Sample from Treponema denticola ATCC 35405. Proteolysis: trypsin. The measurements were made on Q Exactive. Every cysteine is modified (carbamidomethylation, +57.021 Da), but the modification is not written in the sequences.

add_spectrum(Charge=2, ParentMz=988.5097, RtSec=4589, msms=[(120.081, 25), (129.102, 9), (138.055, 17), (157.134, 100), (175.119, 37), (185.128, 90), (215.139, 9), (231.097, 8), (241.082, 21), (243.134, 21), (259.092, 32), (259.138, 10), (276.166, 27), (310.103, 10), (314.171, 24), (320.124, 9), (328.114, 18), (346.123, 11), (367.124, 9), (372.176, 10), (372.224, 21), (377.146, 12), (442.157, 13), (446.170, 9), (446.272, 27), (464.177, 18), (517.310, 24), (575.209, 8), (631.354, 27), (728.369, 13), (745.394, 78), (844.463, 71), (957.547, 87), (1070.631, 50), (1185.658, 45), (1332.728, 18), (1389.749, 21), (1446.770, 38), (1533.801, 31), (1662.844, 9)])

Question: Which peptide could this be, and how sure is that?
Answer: ALEESGGFDILVNNAGITR (prob. 99%)

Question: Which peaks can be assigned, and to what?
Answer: 120.081 [Imm-F], 157.134 [a2], 175.119 [y1], 185.128 [b2], 215.139 [internal-IT], 231.097 [internal-EE-CO], 241.082 [internal-EE-H2O], 243.134 [internal-LE], 259.092 [internal-EE], 259.138 [y2-NH3], 276.166 [y2], 314.171 [b3], 320.124 [internal-GFD], 328.114 [internal-EES-H2O], 346.123 [internal-EES], 372.176 [internal-LEE], 372.224 [y3-NH3], 377.146 [internal-GGFD], 446.272 [y4], 517.310 [y5], 631.354 [y6], 728.369 [y7-NH3], 745.394 [y7], 844.463 [y8], 957.547 [y9], 1070.631 [y10], 1185.658 [y11], 1332.728 [y12], 1389.749 [y13], 1446.770 [y14], 1533.801 [y15], 1662.844 [y16]

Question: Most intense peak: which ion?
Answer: At m/z 157.134 the ion is a2, which denotes the first 2 residues (AL), charge 1+, minus CO.